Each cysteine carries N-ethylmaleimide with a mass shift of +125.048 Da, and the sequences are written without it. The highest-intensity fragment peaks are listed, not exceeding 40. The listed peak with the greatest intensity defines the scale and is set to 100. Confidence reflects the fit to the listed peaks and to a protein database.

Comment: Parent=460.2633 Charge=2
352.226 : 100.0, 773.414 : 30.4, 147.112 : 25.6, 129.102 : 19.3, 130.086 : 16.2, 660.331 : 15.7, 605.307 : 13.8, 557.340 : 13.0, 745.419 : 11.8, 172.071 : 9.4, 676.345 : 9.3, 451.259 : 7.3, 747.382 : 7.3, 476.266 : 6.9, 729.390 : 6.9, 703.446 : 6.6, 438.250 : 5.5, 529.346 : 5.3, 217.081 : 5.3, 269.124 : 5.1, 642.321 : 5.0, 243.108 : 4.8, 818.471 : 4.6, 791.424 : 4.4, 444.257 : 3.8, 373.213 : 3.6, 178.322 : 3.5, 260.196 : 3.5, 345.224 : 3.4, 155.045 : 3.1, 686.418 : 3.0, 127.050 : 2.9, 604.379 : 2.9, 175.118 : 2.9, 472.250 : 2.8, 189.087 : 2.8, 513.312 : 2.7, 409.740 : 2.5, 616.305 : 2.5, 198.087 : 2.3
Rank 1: TDVRSTLK (prob. 99%)
Formula: C38H70N12O14 | Calculated monoisotopic mass: 918.5134 Da | Mass error: -1.5 ppm | Explained intensity: 69% | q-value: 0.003 | Measured neutral mass: 918.512 Da | Specificity: one end was not made by the enzyme | Residues whose order the peaks leave open: S5-T6
Identified fragments:
352.226 : 100.0 = y6++, 773.414 : 30.4 = b7+, 147.112 : 25.6 = y1+, 129.102 : 19.3 = y1-H2O+, 130.086 : 16.2 = y1-NH3+, 660.331 : 15.7 = b6+, 605.307 : 13.8 = ?, 557.340 : 13.0 = ?, 745.419 : 11.8 = a7+, 172.071 : 9.4 = ?, 676.345 : 9.3 = ?, 451.259 : 7.3 = prec-H2O++, 747.382 : 7.3 = ?, 476.266 : 6.9 = ?, 729.390 : 6.9 = ?, 703.446 : 6.6 = y6+, 438.250 : 5.5 = ?, 529.346 : 5.3 = ?, 217.081 : 5.3 = b2+, 269.124 : 5.1 = ?, 642.321 : 5.0 = b6-H2O+, 243.108 : 4.8 = ?, 818.471 : 4.6 = y7+, 791.424 : 4.4 = ?, 444.257 : 3.8 = a4+, 373.213 : 3.6 = ?, 178.322 : 3.5 = ?, 260.196 : 3.5 = y2+, 345.224 : 3.4 = ?, 155.045 : 3.1 = ?, 686.418 : 3.0 = y6-NH3+, 127.050 : 2.9 = ?, 604.379 : 2.9 = y5+, 175.118 : 2.9 = ?, 472.250 : 2.8 = b4+, 189.087 : 2.8 = a2+, 513.312 : 2.7 = ?, 409.740 : 2.5 = y7++, 616.305 : 2.5 = ?, 198.087 : 2.3 = ?

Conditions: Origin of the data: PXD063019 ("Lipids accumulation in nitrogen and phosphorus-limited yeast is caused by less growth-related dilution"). The study's record names Yarrowia lipolytica and Rhodotorula toruloides. Conditions of this sample: strain: IFO0880; material: cells; method: label-free data-dependent acquisition, Orbitrap Fusion Lumos. The protease used was trypsin. The peptide ions were fragmented by HCD.